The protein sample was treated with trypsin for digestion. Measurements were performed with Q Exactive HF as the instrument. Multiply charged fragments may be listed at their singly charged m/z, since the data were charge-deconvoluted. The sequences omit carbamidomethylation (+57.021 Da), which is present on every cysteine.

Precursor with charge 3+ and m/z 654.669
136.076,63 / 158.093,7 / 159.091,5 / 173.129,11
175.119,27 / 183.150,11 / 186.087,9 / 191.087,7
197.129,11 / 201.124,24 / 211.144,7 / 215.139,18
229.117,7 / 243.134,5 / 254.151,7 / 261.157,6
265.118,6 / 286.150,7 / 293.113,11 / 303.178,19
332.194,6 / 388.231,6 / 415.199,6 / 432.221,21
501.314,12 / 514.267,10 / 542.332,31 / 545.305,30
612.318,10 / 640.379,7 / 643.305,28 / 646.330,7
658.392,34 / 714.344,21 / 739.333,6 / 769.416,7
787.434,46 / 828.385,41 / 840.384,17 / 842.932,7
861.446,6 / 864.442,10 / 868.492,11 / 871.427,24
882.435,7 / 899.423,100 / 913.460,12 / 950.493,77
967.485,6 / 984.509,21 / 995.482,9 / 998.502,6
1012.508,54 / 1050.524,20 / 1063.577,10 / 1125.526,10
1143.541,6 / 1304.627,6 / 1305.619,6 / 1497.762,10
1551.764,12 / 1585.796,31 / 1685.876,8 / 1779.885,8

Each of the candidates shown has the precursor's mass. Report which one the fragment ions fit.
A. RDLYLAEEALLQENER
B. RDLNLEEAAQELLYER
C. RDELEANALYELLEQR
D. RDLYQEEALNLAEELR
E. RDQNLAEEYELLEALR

Candidate C, RDELEANALYELLEQR.

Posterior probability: 0.99
Peak identities: b8 899.423 | y7 950.493 | imm(Y) 136.076 | b9 1012.508 | y6 787.434 | b7 828.385 | y5 658.392 | y4 545.305 | b5 643.305 | y1 175.119 | a8 871.427 | y3 432.221 | a9 984.509 | b6 714.344 | y2 303.178 | int EL-CO 215.139 | int YE 293.113 | b4 514.267 | y8 1063.577 | int AN 186.087 | b9-NH3 995.482 | y2-NH3 286.150 | y6-H2O 769.416 | y5-H2O 640.379 | y1-NH3 158.093 | int YE-CO 265.118 | y3-NH3 415.199 | b11 1304.627 | int EL 243.134